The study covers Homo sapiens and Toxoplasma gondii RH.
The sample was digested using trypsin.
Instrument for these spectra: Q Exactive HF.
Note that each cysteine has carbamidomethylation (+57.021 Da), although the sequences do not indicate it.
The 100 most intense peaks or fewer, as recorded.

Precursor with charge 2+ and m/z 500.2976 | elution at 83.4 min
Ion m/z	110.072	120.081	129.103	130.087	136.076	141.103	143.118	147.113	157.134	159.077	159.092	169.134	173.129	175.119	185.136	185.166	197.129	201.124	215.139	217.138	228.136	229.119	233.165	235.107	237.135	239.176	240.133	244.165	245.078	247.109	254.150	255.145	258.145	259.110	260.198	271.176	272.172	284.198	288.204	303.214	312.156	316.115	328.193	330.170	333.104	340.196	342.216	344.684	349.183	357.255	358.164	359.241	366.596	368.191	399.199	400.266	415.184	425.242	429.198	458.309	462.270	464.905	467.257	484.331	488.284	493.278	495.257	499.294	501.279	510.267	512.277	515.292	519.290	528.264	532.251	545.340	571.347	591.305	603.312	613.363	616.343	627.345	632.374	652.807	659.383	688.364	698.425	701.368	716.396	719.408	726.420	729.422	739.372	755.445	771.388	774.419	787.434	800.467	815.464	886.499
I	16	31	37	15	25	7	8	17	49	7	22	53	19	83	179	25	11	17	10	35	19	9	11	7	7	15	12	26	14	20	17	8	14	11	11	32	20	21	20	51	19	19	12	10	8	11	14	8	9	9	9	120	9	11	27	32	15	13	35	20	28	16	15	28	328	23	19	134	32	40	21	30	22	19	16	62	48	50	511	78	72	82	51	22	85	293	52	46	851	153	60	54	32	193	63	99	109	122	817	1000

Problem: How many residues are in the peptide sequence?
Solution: The peptide has 9 residues.

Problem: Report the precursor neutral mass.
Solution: Computed: 998.581 Da. Method: (m/z − 1.00728) × 2.

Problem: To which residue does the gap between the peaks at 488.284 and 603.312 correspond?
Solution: Spacing 115.028 -> aspartate (D), residue mass 115.027.

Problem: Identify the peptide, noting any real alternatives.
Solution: IAVIDEAIR
Confidence in the match: very strong

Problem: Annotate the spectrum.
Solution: 175.12 is y1, 288.20 is y2, 359.24 is y3, 488.28 is y4, 603.31 is y5, 716.40 is y6, 815.46 is y7, 886.50 is y8, 284.20 is b3, 271.18 is y2-NH3, 342.22 is y3-NH3, 157.13 is a2, 201.12 is ID-CO internal, 229.12 is ID internal, 245.08 is DE internal, 316.12 is DEA internal, 358.16 is IDE internal, 429.20 is IDEA internal